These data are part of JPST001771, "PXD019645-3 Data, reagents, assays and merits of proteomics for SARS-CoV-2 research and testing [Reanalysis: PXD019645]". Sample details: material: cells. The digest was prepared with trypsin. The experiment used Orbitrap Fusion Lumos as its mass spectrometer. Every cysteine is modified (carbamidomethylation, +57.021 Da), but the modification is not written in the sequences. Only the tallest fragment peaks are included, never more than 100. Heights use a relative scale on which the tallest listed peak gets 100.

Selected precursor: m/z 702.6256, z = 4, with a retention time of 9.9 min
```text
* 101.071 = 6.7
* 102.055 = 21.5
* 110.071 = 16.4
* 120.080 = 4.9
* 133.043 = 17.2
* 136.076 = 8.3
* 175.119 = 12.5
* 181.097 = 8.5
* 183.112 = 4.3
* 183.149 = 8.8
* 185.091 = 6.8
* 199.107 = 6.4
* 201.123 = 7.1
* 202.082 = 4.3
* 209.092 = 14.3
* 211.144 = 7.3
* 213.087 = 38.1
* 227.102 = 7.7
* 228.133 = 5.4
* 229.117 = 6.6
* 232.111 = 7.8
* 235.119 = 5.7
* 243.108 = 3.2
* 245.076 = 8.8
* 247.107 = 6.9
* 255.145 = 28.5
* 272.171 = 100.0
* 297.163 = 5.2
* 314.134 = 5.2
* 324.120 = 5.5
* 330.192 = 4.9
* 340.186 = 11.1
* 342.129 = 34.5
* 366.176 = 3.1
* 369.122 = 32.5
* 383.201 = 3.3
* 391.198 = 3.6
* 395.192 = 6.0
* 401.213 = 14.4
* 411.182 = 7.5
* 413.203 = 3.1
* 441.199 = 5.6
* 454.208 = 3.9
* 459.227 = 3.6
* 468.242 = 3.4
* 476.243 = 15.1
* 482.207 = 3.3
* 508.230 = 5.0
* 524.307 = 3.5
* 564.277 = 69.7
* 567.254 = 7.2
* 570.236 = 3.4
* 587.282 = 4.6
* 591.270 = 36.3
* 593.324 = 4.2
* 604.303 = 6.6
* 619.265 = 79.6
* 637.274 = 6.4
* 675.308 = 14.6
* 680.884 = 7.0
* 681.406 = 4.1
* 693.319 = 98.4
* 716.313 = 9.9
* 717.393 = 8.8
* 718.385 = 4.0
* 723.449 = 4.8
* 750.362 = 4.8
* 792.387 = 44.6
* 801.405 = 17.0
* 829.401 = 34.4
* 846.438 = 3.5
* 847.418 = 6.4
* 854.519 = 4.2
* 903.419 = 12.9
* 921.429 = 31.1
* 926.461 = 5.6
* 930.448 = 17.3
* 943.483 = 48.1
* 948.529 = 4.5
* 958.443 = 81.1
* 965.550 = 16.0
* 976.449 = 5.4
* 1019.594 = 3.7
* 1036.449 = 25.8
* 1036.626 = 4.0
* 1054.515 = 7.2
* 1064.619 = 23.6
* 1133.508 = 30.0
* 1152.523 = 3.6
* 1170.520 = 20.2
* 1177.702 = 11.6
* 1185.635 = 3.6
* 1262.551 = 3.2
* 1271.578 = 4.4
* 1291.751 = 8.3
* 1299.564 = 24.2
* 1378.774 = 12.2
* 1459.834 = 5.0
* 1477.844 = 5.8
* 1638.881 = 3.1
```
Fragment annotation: 476.243 (y4) | 604.303 (y5 +Q) | 717.393 (y6 +L) | 943.483 (y8 +PE) | 723.449 (b6) | 965.550 (b8 +NQ) | 1064.619 (b9 +V) | 1177.702 (b10 +I) | 1291.751 (b11 +N) | 1378.774 (b12 +S) | 1477.844 (b13 +V) | 587.282 (y5-NH3) | 829.401 (y7-NH3) | 926.461 (y8-NH3) | 1054.515 (y9-NH3) | 750.362 (y13-NH3++) | 948.529 (b8-NH3) | 680.884 (b12-H2O++) | 1459.834 (b13-H2O) | 1036.626 (a9) | 101.071 (Q immonium) | 102.055 (E immonium) | 133.043 (C(cam) immonium)
ID: KRPLLDNQVINSVCVQPELQNNTK - 99%
Mods: only the fixed ones
Theoretical neutral mass: 2806.4760 Da
Share of listed intensity explained: 19%
Bond coverage: 11 of 23
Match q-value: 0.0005
Neutral mass: 2806.473 Da
Residues whose order the peaks leave open: K1-D6, N7-Q8, C14-Q16, P17-E18, N21-K24